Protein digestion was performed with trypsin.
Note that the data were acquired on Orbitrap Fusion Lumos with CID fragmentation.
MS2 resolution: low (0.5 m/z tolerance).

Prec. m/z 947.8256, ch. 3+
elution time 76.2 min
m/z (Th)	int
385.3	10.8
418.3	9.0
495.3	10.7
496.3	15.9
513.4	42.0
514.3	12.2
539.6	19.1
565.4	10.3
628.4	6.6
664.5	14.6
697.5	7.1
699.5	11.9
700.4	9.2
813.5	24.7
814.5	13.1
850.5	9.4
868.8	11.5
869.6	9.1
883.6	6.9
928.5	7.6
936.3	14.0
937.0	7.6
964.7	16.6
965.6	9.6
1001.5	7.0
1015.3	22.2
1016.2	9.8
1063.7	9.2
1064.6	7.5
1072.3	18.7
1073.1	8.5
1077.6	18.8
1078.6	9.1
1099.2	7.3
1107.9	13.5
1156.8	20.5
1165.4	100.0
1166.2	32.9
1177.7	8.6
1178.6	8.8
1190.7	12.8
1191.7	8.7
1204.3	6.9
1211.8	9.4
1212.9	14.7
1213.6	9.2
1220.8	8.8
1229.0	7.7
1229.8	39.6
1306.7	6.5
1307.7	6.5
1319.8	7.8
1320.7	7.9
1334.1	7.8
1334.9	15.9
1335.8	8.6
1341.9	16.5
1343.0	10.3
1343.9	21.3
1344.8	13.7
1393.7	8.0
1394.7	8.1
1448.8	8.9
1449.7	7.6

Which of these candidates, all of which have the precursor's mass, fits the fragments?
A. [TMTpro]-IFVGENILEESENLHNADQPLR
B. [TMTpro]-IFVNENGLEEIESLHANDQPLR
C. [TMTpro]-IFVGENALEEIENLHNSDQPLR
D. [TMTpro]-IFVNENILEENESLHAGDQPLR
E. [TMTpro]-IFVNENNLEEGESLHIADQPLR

Answer: A
b and y ions matched in the spectrum: 26 for A, 18 for B, 14 for C, 12 for D and 15 for E.

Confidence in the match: almost certain
Fragment assignments: y3 = 385.3, b1 = 418.3, y4-H2O = 495.3, y4-NH3 = 496.3, y4 = 513.4, y4 isotope = 514.3, b7²⁺ = 539.6, b2 = 565.4, y5 = 628.4, b3 = 664.5, y12²⁺ = 697.5, y6 = 699.5, y7 = 813.5, y7 isotope = 814.5, b5 = 850.5, b6 = 964.7, b6 isotope = 965.6, b15²⁺ = 1015.3, y9 or b16-NH3²⁺ = 1063.7, b16²⁺ = 1072.3, b7 = 1077.6, b7 isotope = 1078.6, b17²⁺ = 1107.9, b18²⁺ = 1165.4, y10 = 1177.7, b8 = 1190.7, b8 isotope = 1191.7, y21²⁺ = 1212.9, b19²⁺ = 1229.0, y11 = 1306.7, y11 isotope = 1307.7, b9 = 1319.8, b9 isotope = 1320.7, b21²⁺ = 1334.1, y12 = 1393.7, y12 isotope = 1394.7, b10 = 1448.8, b10 isotope = 1449.7